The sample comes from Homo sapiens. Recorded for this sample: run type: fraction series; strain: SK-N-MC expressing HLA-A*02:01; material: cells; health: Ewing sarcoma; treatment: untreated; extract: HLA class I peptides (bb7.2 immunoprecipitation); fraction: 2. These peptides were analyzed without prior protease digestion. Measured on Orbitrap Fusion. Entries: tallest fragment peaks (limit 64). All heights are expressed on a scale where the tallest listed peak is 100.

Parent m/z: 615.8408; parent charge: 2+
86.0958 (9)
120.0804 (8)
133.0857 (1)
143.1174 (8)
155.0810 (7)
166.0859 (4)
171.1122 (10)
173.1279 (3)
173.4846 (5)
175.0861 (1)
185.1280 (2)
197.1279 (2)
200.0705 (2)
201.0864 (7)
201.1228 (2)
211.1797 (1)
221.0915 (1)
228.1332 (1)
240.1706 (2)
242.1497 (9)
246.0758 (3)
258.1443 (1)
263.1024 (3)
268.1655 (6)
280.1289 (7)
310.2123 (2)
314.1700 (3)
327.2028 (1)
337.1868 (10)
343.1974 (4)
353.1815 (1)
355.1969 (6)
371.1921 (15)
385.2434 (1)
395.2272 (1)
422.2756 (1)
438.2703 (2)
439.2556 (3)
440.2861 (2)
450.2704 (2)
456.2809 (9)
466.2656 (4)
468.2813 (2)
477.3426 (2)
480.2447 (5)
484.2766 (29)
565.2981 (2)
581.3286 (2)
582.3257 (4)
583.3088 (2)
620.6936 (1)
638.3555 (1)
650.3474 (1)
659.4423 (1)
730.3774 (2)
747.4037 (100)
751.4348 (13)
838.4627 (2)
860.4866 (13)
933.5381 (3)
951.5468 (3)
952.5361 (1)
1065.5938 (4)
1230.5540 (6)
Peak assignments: 86.0958 -> imm L/I, 120.0804 -> imm F, 143.1174 -> a2, 155.0810 -> int(PG), 166.0859 -> y1, 171.1122 -> b2, 173.1279 -> int(LS-CO), 185.1280 -> int(LA), 201.0864 -> int(AE), 201.1228 -> int(LS), 228.1332 -> int(IN), 242.1497 -> b3, 258.1443 -> int(GLS), 263.1024 -> y2-NH3, 268.1655 -> int(IPG), 280.1289 -> y2, 314.1700 -> int(LAE), 343.1974 -> a4, 353.1815 -> b4-H2O, 355.1969 -> int(PGLS), 371.1921 -> b4, 456.2809 -> a5, 466.2656 -> b5-H2O, 468.2813 -> int(PGLSI), 480.2447 -> y4, 484.2766 -> b5, 581.3286 -> b6, 582.3257 -> int(PGLSIN), 638.3555 -> b7, 650.3474 -> y6, 730.3774 -> y7-NH3, 747.4037 -> y7, 751.4348 -> b8, 838.4627 -> b9, 860.4866 -> y8, 933.5381 -> b10-H2O, 951.5468 -> b10, 1065.5938 -> b11
Call: GLAEIPGLSINF
How sure: secure
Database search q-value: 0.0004 | Precursor neutral mass: 1229.667 Da